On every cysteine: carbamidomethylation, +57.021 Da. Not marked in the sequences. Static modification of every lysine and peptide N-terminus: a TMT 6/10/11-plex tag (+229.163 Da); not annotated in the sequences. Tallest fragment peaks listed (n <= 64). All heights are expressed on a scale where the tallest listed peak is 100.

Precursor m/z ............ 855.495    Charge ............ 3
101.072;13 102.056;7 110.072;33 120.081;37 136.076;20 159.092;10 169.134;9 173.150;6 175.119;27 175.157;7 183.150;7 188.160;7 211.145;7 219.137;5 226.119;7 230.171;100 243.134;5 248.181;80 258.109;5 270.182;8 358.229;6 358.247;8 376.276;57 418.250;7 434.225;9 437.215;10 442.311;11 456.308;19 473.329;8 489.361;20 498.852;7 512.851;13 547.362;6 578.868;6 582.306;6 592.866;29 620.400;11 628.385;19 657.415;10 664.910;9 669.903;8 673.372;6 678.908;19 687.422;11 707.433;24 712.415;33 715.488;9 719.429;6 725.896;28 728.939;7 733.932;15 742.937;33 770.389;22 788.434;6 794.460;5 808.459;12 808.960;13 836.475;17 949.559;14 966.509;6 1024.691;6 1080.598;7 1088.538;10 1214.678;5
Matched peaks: 376.276 = y1, 489.361 = y2, 620.400 = y3, 707.433 = y4, 836.475 = y5, 949.559 = y6, 1080.598 = y7, 358.229 = b2, 715.488 = b3, 358.247 = b3^2+, 456.308 = b5^2+, 1024.691 = b6, 512.851 = b6^2+, 592.866 = b7^2+, 628.385 = b8^2+, 678.908 = b9^2+, 742.937 = b10^2+, 808.459 = b11^2+, 669.903 = b9-H2O^2+, 733.932 = b10-H2O^2+, 101.072 = immonium Q, 102.056 = immonium E, 230.171 = whole tag, 808.960 = b11^2+ isotope
Call: AGKPVICATQMLESMIK, secure
Mods: only the fixed ones
Molecular formula: C104[13C]12H201N24[15N]3O30S3
Theoretical neutral mass: 2563.4508 Da
Backbone bonds with an ion: 14 of 16
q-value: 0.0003
From protein: Pyruvate kinase PKM (PKM, P14618)
Residues whose order the peaks leave open: A1-G2, P4-V5

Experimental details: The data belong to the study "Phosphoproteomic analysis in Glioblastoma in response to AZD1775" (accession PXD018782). The sample derives from Homo sapiens. Digestion: trypsin. Note that fragmentation was by HCD.